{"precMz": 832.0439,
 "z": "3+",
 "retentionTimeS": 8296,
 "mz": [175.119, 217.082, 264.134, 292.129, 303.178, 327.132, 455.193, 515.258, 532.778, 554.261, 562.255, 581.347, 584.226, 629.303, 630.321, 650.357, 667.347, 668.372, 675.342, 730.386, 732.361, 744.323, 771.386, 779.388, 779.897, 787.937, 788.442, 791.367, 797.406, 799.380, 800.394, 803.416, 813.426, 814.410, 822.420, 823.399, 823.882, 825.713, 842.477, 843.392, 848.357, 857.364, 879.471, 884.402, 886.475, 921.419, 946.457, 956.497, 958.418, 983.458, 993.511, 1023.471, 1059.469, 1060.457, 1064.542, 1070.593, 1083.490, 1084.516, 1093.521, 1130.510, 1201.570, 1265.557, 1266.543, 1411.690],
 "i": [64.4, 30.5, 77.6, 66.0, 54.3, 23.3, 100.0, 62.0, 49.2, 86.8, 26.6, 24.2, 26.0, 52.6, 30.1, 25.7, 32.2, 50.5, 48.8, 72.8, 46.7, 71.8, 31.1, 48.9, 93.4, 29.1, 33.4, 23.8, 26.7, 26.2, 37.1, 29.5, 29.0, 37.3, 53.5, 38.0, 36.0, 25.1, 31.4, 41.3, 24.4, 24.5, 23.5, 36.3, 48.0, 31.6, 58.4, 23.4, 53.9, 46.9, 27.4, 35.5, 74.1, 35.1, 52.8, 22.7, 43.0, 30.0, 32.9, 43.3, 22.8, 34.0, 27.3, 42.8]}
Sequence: [+57.0215]-AYYVLNPNDEQATDVDNPDQR
Match confidence: 70%
Precursor neutral mass: 2493.110 Da
Identified fragments: 175.119 (y1), 264.134 (a2), 292.129 (b2), 303.178 (y2), 327.132 (internal-PND), 455.193 (b3), 515.258 (y4), 554.261 (b4), 629.303 (y5), 667.347 (b5), 744.323 (y6), 843.392 (y7), 848.357 (y15-H2O^2+), 857.364 (y15^2+), 958.418 (y8), 1059.469 (y9), 1130.510 (y10)

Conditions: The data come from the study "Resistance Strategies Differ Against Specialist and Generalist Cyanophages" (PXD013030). Recorded for this sample: organism: Synechococcus; treatment: cyanophage infection. Digested with trypsin. MS/MS on Q Exactive, fragmentation by HCD.